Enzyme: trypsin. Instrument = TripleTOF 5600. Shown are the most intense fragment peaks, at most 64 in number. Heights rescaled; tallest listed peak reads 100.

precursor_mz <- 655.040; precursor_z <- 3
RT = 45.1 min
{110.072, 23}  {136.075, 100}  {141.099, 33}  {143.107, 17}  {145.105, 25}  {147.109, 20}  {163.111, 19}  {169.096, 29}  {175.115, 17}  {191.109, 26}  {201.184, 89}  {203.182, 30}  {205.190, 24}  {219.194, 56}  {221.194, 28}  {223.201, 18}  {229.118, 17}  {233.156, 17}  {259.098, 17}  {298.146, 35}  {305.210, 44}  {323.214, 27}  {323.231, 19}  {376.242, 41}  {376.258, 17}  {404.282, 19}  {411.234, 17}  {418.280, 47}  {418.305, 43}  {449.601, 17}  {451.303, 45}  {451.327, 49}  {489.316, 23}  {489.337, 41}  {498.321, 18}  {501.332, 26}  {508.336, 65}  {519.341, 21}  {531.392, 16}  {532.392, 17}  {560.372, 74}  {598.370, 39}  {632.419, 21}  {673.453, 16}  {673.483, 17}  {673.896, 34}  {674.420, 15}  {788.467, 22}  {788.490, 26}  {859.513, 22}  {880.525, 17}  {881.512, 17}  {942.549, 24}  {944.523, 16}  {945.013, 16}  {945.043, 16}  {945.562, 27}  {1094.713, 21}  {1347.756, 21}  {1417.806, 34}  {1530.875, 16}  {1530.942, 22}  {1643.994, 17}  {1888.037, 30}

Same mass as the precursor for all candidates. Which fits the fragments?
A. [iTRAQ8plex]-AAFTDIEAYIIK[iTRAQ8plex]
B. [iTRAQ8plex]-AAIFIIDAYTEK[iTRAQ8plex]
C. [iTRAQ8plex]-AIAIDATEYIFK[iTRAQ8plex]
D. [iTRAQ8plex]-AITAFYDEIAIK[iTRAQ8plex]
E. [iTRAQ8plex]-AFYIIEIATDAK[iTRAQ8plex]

C

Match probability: 99%
Peaks accounted for:
immonium Y	136.075
y1	451.327
b2	489.337
b3	560.372
b4	673.453
b5	788.490
b6	859.513
b7-18	942.549
b10-18	1347.756